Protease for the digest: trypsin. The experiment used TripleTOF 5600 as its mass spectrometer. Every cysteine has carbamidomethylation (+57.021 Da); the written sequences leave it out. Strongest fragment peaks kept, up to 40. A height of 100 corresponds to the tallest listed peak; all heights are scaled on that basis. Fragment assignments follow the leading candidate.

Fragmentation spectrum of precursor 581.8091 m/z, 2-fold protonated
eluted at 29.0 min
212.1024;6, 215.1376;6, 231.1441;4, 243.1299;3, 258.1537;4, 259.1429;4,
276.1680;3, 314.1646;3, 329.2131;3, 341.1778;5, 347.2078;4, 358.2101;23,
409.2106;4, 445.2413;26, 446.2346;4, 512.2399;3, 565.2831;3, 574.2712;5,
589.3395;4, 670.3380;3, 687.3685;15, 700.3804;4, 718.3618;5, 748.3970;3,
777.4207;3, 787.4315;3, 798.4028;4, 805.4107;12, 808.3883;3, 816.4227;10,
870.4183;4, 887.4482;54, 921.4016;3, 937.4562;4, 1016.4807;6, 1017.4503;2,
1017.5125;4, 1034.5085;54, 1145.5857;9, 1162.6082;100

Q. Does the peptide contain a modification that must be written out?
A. The answer is no.

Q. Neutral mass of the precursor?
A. First m/z − 1.00728, then × 2: 1161.604 Da.

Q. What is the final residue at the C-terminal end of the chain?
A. The residue is lysine (K).

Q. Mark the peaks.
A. y3+ 358.2101, y4+ 445.2413, y6+ 687.3685, y7+ 816.4227, y8+ 887.4482, y9+ 1034.5085, b2+ 276.1680, b3+ 347.2078, b5+ 589.3395, b7+ 805.4107, y3-NH3+ 341.1778, y6-NH3+ 670.3380, y7-H2O+ 798.4028, y8-NH3+ 870.4183, b2-NH3+ 259.1429, a7+ 777.4207, parent+ 1162.6082, int PN 212.1024

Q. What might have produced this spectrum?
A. KFAELESPNK
Certainty: almost certain, 99%

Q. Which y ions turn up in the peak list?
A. y3, y4, y6, y7, y8 and y9.

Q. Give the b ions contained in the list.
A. b2, b3, b5 and b7.

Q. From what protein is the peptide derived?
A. Cytosolic non-specific dipeptidase (LOC110496332, A0A8C7VUS7), residues 396 to 405; the same sequence is also encoded elsewhere (other genes: 1).